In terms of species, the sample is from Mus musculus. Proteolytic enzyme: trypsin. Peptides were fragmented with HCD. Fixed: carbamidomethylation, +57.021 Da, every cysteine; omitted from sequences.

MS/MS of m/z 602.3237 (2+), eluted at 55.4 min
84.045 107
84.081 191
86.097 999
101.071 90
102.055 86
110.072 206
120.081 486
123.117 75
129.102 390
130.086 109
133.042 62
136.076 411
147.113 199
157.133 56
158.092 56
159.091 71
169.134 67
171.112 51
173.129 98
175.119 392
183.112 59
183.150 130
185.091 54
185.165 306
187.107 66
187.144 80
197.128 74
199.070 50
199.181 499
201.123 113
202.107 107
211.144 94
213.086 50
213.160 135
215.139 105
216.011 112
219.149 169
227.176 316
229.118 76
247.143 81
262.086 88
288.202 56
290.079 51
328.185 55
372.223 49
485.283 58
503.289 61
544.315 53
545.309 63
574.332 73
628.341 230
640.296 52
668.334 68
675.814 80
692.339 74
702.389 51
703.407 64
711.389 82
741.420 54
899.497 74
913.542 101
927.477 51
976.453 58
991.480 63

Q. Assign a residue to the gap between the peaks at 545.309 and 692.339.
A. Difference 147.030, in line with methionine (M) with oxidation (residue mass 147.035).

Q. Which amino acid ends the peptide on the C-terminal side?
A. R, arginine.

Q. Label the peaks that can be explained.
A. 84.05 is imm E-18, 86.10 is imm L/I, 102.06 is imm E, 158.09 is y1-17, 175.12 is y1, 185.17 is a2, 213.16 is b2, 288.20 is y2, 328.19 is b3, 545.31 is y5, 628.34 is y6-64, 692.34 is y6, 741.42 is y7-64, 991.48 is y9

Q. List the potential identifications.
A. LVDALM(+15.99)GAEIR
Match probability: 0.99

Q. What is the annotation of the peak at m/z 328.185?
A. m/z 328.185: b3, the first 3 residues (LVD), charge 1+.

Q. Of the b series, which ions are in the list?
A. b2 and b3.